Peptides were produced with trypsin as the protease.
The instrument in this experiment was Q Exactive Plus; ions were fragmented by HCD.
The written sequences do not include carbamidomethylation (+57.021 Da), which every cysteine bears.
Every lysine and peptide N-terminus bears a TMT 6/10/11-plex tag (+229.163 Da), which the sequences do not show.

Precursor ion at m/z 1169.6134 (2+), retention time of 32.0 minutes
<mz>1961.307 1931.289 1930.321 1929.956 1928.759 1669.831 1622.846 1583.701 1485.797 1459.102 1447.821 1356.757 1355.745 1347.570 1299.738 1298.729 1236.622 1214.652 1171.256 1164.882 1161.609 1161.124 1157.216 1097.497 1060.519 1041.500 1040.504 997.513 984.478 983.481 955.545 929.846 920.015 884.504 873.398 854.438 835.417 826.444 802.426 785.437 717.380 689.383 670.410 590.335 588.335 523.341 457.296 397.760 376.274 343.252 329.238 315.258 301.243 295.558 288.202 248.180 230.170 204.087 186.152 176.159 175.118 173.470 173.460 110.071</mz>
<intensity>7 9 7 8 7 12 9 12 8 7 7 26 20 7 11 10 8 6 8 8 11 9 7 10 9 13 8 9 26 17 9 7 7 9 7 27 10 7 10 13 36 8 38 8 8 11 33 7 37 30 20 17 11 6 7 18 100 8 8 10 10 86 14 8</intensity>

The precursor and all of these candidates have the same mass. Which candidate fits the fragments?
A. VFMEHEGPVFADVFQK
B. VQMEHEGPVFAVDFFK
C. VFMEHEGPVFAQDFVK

VQMEHEGPVFAVDFFK, labeled B. Matches (b and y ions) = 2 for A, 16 for B and 2 for C.

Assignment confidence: firm
Peak assignments: 230.170 [cleaved tag] | 670.410 [y3] | 376.274 [y1] | 717.380 [b4] | 457.296 [b2] | 854.438 [b5] | 1356.757 [y10 13C] | 1355.745 [y10] | 329.238 [b1] | 983.481 [b6] | 785.437 [y4] | 523.341 [y2] | 1299.738 [y9 13C] | 301.243 [a1] | 1298.729 [y9] | 802.426 [y12-H2O 2+] | 884.504 [y5] | 955.545 [y6] | 1040.504 [b7] | 588.335 [b3] | 110.071 [H immonium] | 1236.622 [b9] | 689.383 [a4] | 826.444 [a5]